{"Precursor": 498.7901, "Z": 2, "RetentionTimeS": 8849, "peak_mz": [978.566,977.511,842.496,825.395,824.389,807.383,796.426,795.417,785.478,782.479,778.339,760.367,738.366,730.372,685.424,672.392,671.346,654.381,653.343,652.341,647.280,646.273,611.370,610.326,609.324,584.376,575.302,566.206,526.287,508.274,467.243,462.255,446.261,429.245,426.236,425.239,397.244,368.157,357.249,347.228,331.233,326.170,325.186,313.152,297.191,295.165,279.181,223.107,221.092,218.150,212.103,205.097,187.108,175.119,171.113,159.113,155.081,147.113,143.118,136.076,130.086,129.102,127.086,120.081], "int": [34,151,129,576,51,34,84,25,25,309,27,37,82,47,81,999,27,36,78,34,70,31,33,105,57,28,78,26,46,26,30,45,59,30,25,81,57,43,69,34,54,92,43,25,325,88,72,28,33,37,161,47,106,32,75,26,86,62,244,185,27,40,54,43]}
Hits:
- GPGIPLDVTK (0.99)
Modifications: none | Theoretical neutral mass: 995.5651 Da | Precursor mass error: +0.5 ppm | Intensity explained: 39% | Cleavages seen: 6 of 9 | Protein match: Large ribosomal subunit protein uL1 (rplA, A0A857AAS6) | Location: 219-228 | Organism: Schaalia odontolytica | Precursor neutral mass: 995.566 Da | Cleavage: one end was not made by the enzyme | Stretches of unproven order: G1-P2, P5-L6, V8-T9
Peak annotations: 127.09 = a2, 129.10 = y1-H2O, 130.09 = y1-NH3, 147.11 = y1, 155.08 = b2, 212.10 = b3, 297.19 = a4, 325.19 = b4, 326.17 = internal PLD, 347.23 = y3, 425.24 = internal PLDV, 462.26 = y4, 526.29 = internal PLDVT, 654.38 = y6-H2O, 672.39 = y6, 785.48 = y7, 842.50 = y8

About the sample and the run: The sample analysed here came from Schaalia odontolytica. Recorded for this sample: material: cell wall; medium: brain heart infusion (BHI) broth; time: 24 h growth; extract: mutanolysin-released cell wall proteins. Peptides were generated by digestion with trypsin. Source instrument: Orbitrap Fusion.